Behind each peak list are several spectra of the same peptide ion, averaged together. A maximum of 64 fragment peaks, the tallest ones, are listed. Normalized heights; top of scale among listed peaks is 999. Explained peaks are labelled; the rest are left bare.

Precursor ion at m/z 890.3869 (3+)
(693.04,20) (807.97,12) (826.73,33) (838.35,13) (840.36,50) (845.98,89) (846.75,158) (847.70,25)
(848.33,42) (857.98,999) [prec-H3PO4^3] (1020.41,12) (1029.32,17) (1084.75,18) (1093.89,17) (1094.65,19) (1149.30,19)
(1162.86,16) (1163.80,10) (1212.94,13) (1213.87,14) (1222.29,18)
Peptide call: KKEES[Phospho]DEDEDENEEKLKEHTK
Estimated confidence: likely, 70%
Alternative assignments: KKEESDEDEDENEEKLKEHT[Phospho]K - long shot, 15%
Positional isomers that this scan does not fully resolve.

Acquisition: The sample was sourced from Plasmodium falciparum. How were the ions fragmented? By CID. Fragment tolerance: 0.5 m/z.